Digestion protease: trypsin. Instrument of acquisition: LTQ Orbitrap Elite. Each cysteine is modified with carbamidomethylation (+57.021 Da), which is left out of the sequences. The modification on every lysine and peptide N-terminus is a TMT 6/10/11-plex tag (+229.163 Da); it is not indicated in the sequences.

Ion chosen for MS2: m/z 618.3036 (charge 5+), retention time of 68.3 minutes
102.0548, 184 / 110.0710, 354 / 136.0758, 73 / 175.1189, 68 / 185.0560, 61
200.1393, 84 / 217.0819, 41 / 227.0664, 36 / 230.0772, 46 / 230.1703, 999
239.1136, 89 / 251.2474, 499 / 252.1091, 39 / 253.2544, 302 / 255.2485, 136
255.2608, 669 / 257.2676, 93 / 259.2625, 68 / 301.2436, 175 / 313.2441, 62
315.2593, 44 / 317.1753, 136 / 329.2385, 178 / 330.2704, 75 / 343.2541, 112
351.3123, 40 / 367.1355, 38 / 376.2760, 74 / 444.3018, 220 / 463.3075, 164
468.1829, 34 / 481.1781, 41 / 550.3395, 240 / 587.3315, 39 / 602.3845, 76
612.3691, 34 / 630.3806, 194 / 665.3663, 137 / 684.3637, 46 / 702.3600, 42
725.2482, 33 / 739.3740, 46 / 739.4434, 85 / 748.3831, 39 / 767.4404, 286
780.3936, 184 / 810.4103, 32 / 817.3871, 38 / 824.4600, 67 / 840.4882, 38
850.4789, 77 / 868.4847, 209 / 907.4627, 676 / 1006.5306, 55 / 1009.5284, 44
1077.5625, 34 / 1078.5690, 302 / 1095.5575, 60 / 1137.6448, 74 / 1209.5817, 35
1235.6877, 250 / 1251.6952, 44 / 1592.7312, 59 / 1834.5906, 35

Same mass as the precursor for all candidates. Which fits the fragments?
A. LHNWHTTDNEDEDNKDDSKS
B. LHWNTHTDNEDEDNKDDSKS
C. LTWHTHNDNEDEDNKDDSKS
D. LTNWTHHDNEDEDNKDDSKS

C, that is, LTWHTHNDNEDEDNKDDSKS. In terms of matched b and y ions, the counts are 9 for A, 9 for B, 13 for C and 10 for D.

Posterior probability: 99%
Assignments:
mz,ion
102.0548,imm. E
110.0710,imm. H
230.1703,cleaved tag
315.2593,a1
343.2541,b1
367.1355,int. HND
444.3018,b2
463.3075,y2
468.1829,int. THND
481.1781,int. HNDN
550.3395,y3
587.3315,int. DNK
602.3845,a3
612.3691,b3-H2O
630.3806,b3
665.3663,y4
702.3600,int. DNKD
739.3740,y9-H2O++
739.4434,a4
748.3831,y9++
767.4404,b4
780.3936,y5
840.4882,a5
850.4789,b5-H2O
868.4847,b5
1137.6448,y6
1251.6952,y7
1592.7312,b11